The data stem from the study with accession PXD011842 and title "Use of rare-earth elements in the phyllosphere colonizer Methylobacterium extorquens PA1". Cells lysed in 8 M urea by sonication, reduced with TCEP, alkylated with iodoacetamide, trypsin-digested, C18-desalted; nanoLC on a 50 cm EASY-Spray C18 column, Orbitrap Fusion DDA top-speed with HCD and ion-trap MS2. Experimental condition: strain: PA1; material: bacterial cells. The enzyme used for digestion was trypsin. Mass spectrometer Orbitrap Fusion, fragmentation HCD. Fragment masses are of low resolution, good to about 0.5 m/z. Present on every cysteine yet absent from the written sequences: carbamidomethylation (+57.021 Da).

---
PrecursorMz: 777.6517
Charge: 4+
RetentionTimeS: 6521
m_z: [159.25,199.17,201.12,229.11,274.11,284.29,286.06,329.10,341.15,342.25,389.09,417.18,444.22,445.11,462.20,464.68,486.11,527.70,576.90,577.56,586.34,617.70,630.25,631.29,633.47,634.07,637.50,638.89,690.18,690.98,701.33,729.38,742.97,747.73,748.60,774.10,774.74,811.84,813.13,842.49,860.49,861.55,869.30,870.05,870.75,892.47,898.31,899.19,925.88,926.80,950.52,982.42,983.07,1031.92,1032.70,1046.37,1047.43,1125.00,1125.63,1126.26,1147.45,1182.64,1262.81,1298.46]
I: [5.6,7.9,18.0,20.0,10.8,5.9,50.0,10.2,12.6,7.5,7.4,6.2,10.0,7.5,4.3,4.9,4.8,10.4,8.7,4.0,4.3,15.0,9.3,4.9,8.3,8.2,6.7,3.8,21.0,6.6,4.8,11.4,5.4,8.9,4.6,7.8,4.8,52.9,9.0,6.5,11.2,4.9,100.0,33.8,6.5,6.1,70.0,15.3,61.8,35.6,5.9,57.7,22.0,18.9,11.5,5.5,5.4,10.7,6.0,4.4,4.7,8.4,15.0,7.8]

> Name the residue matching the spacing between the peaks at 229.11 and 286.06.
The spacing comes out at 56.95. That corresponds to glycine (G), residue mass 57.02.

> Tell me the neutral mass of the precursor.
3106.578 Da, which is the difference m/z − 1.00728 multiplied by 4.

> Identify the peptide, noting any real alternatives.
VEGMPACDWVLIDAGDILVHIFRPEVR - very strong, 99%

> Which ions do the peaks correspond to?
159.25,imm. W
201.12,a(2)
229.11,b(2)
274.11,y(2)
286.06,b(3)
329.10,y(5)++
417.18,b(4)
527.70,y(8)++
576.90,y(9)++
617.70,y(16)+++
633.47,y(10)++
690.18,y(11)++
747.73,y(12)++
811.84,y(14)++
869.30,y(15)++
870.05,b(23)+++
925.88,y(16)++
982.42,y(17)++
1031.92,y(18)++
1046.37,b(9)
1125.00,y(19)++
1182.64,y(20)++

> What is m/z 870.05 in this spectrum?
The ion b(23)+++ accounts for m/z 870.05: the first 23 residues (VEGMPACDWVLIDAGDILVHIFR), charge 3+.